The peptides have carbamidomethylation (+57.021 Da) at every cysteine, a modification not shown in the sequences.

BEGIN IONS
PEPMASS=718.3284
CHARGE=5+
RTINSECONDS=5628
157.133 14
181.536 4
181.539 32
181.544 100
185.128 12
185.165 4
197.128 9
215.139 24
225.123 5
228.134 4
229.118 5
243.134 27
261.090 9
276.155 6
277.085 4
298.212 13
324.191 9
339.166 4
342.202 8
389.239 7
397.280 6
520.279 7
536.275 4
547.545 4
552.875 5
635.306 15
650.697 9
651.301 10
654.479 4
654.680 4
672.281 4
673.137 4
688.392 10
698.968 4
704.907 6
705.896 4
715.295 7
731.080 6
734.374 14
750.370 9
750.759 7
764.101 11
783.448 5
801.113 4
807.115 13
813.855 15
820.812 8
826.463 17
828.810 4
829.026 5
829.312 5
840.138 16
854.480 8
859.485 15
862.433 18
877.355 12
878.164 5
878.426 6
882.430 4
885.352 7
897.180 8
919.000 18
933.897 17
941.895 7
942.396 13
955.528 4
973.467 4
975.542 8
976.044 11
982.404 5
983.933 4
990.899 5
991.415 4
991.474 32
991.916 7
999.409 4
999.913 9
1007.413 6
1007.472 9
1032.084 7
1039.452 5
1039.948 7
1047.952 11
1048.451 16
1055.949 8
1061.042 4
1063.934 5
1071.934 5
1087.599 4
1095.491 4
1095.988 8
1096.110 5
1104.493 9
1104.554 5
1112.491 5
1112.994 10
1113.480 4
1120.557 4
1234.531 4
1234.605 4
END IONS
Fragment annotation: 991.474 [y8], 243.134 [b2], 215.139 [a2], 862.433 [y7], 635.306 [y5], 734.374 [y6], 942.396 [b16^2+ isotope], 1112.994 [b19^2+ isotope], 324.191 [b3-18], 999.913 [b17^2+ isotope], 342.202 [b3], 1055.949 [b18^2+], 941.895 [b16^2+], 389.239 [y3], 520.279 [y4], 276.155 [y2], 225.123 [b2-18], 1104.554 [y9], 990.899 [b17-17^2+], 1112.491 [b19^2+], 973.467 [y8-18], 999.409 [b17^2+]
Likeliest peptide: EIVPYNM[Oxidation]AHNAEHEACDLLMEIEQVDMLEK
Estimated confidence: 50%
Other contenders: EIVPYNMAHNAEHEACDLLM[Oxidation]EIEQVDMLEK (35%)
From protein: 26S proteasome non-ATPase regulatory subunit 2 (PSMD2, Q13200) | Measured neutral mass: 3586.606 Da

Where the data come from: Sample: Homo sapiens. Experimental condition: strain: HCT116; material: cells; genotype: RPN11 biotin-TEV tagged knock-in; treatment: in situ SDA UV crosslinking. The digesting enzyme was trypsin. Which instrument? Orbitrap Eclipse.